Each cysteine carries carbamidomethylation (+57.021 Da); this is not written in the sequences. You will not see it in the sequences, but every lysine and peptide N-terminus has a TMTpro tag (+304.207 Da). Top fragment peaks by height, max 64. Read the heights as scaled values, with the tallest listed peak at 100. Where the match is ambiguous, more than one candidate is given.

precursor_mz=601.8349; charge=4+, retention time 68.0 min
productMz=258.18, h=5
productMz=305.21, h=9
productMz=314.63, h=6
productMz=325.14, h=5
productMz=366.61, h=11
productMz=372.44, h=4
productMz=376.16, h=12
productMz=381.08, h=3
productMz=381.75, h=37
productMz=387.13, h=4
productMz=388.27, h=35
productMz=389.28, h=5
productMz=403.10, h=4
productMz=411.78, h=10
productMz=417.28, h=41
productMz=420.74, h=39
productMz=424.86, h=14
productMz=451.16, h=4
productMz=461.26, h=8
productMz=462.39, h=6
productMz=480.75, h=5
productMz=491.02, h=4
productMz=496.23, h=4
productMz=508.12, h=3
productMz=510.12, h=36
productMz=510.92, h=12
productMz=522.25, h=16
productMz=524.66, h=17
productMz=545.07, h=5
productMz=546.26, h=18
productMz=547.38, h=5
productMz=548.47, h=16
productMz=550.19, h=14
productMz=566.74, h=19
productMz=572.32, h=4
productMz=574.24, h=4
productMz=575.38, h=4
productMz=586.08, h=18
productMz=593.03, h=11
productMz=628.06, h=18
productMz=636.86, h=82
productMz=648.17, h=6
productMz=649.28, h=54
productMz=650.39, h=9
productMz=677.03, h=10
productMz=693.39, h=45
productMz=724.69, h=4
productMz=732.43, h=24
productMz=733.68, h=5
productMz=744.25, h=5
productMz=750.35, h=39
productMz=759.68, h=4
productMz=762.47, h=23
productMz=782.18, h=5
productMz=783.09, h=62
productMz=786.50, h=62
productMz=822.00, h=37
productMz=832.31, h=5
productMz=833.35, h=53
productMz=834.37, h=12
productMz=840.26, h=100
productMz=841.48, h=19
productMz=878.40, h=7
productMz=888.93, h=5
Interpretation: SSAVLAWLKPDHDGGSR
Probability correct: 0.99
Formula: C94[13C]14H172N26[15N]4O31; Theoretical neutral mass: 2403.3156 Da; Mass error: -2.1 ppm; Explained intensity: 66%; Bond coverage: 9 of 16; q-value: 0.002; Protein's organism: Homo sapiens; Observed mass: 2403.310 Da; Residues the ladder does not order: S1-A3, P10-D11, H12-D13, G14-R17
Annotated peaks: 314.63 -> y6++; 376.16 -> y4+; 411.78 -> y8-H2O++; 420.74 -> y8++; 424.86 -> y9+++; 451.16 -> a2+; 461.26 -> b2-H2O+; 522.25 -> a3+; 524.66 -> y11+++; 548.47 -> y12+++; 550.19 -> b3+; 566.74 -> b8++; 586.08 -> y13+++; 628.06 -> y6+ or y9-H2O++; 636.86 -> y9++; 649.28 -> b4+; 650.39 -> b4+ isotope; 677.03 -> b13+++; 693.39 -> y10++; 762.47 -> b5+; 783.09 -> b9++; 786.50 -> y11++; 822.00 -> y12++; 833.35 -> b6+; 834.37 -> b6+ isotope; 840.26 -> y8+; 878.40 -> y13++; 888.93 -> b11++

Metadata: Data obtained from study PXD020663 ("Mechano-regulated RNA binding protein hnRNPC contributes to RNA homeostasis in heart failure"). The material is from Homo sapiens. Protease used: trypsin. Note that the data were acquired on Orbitrap Fusion Lumos with CID fragmentation. Fragment tolerance: 0.5 m/z.